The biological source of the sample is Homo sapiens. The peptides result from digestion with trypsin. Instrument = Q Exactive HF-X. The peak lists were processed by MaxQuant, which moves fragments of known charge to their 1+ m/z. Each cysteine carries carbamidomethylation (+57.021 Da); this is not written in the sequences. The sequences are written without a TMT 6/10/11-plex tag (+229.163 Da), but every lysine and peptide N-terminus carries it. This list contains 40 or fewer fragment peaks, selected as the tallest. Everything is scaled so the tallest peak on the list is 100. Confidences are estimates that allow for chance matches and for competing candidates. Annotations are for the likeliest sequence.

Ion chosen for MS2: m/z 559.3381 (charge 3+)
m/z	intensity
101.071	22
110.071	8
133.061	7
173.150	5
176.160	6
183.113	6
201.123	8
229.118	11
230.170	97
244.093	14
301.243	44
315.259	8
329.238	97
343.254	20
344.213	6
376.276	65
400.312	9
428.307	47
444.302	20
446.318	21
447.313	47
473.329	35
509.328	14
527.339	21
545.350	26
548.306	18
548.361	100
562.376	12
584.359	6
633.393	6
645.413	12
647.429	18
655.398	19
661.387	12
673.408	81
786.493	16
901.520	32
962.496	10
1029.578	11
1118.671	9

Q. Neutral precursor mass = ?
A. 1674.992 Da. Working: subtract the proton mass 1.00728 from the m/z, then multiply by 3.

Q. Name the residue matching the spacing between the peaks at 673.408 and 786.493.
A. Peak-to-peak difference 113.085; matches leucine or isoleucine (L/I), residue mass 113.084.

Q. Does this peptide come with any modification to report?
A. Nope.

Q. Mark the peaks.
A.
- y1 +K, 376.276
- y2 +A, 447.313
- y3 +T, 548.361
- y4 +V, 647.429
- b1 +I, 343.254
- b2 +T, 444.302
- b3 +T, 545.350
- b4 +Q, 673.408
- b5 +L, 786.493
- b6 +D, 901.520
- b7 +Q, 1029.578
- b3-H2O, 527.339
- b4-H2O, 655.398
- a1, 315.259
- a4, 645.413
- VT-H2O internal, 183.113
- VT internal, 201.123
- LD internal, 229.118
- DQ internal, 244.093
- imm. Q, 101.071
- whole tag, 230.170

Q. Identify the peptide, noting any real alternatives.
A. ITTQLDQVTAK
P(correct): 0.99
Next best: none

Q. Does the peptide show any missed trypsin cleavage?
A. No site was missed.

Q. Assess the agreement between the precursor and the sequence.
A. Expected m/z 559.3380; deviation +0.2 ppm.

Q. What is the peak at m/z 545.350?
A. Ion b3 is the peak at m/z 545.350: the first 3 residues (ITT), charge 1+.